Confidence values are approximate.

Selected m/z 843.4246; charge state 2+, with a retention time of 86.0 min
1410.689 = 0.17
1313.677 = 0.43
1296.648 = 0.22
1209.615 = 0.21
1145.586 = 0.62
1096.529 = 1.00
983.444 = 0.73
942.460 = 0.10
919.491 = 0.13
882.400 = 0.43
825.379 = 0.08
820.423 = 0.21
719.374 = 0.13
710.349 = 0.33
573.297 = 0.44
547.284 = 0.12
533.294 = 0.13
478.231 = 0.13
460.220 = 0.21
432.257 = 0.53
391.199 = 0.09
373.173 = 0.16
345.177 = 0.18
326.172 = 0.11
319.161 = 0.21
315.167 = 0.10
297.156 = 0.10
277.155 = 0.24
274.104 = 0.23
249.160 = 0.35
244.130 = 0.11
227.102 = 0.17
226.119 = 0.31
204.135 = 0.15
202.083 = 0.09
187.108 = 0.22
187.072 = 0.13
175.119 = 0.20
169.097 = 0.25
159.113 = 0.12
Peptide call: VSGEPAPEVTWTLN(deam)GK
Conf.: very strong, 99%
Chemical formula: C75H116N18O26
Monoisotopic mass: 1684.8308 Da
Explained intensity: 44%
Bonds covered: 10 of 15
Protein: Hemolin (A0A8R2M820)
Position in protein: 5367-5382
Neutral mass: 1684.835 Da
Residues whose order the peaks leave open: V1-S2, P5-A6, P7-E8, T12-L13, G15-K16
Fragment matches:
159.113 → a2
169.097 → b2-H2O
187.108 → b2
204.135 → y2
226.119 → b3-H2O
244.130 → b3
274.104 → int. SGE
319.161 → y3
326.172 → int. PEV
345.177 → a4
373.173 → b4
533.294 → y5
573.297 → y10++
719.374 → y6
820.423 → y7
919.491 → y8
1145.586 → y10
1296.648 → y12-NH3
1313.677 → y12

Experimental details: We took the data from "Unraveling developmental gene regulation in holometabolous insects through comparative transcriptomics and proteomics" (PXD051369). The material is from Bombyx mori. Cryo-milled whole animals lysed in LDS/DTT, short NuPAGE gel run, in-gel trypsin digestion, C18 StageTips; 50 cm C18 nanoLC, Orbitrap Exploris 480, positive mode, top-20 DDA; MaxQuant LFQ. Sample details: material: whole animal; time: egg, freshly laid (white); stage: egg. The digesting enzyme was trypsin. Instrument used: Orbitrap Exploris 480. Fragmentation used: HCD.